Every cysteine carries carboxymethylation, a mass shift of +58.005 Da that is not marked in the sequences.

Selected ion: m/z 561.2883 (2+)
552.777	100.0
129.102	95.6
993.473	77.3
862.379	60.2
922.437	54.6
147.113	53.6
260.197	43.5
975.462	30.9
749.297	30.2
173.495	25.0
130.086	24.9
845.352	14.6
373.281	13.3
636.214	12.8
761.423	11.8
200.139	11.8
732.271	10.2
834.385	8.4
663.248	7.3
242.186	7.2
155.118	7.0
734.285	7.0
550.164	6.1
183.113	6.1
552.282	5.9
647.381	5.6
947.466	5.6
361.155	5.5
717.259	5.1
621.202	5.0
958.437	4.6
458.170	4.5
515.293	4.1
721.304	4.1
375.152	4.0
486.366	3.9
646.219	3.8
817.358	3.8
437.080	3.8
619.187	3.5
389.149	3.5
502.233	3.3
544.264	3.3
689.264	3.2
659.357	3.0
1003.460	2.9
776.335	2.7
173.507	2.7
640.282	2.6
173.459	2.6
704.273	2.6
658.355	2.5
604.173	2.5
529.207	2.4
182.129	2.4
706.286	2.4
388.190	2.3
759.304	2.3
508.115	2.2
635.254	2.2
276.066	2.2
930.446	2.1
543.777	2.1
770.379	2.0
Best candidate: KACNCLLLK, probability 99%
Mods: only the fixed ones
Formula: C47H84N12O15S2
Monoisotopic mass: 1120.5621 Da
Error: -0.0 ppm
Cleavages seen: 8 of 8
Order not fixed by the main ion series: none
Matched peaks:
m/z 129.102: y1-H2O
m/z 130.086: y1-NH3
m/z 147.113: y1
m/z 182.129: b2-H2O
m/z 183.113: b2-NH3
m/z 200.139: b2
m/z 242.186: y2-H2O
m/z 260.197: y2
m/z 276.066: int(CN)
m/z 361.155: b3
m/z 373.281: y3
m/z 375.152: b6^2+
m/z 388.190: int(CLL)
m/z 389.149: int(NCL)
m/z 437.080: int(CNC)
m/z 458.170: b4-NH3
m/z 486.366: y4
m/z 502.233: int(NCLL)
m/z 508.115: int(ACNC)
m/z 550.164: int(CNCL)
m/z 552.282: prec-H2O^2+
m/z 552.777: prec-NH3^2+
m/z 619.187: b5-NH3
m/z 636.214: b5
m/z 647.381: y5
m/z 721.304: a6
m/z 732.271: b6-NH3
m/z 749.297: b6
m/z 761.423: y6
m/z 834.385: a7
m/z 845.352: b7-NH3
m/z 862.379: b7
m/z 922.437: y7
m/z 947.466: a8
m/z 958.437: b8-NH3
m/z 975.462: b8
m/z 993.473: y8

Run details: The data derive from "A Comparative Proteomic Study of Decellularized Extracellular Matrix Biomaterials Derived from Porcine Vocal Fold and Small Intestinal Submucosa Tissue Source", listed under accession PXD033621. Taxonomy: Sus scrofa. Experimental condition: material: vocal fold; treatment: native (not decellularized). Proteins were proteolysed with trypsin. Analysis was carried out on Orbitrap Fusion.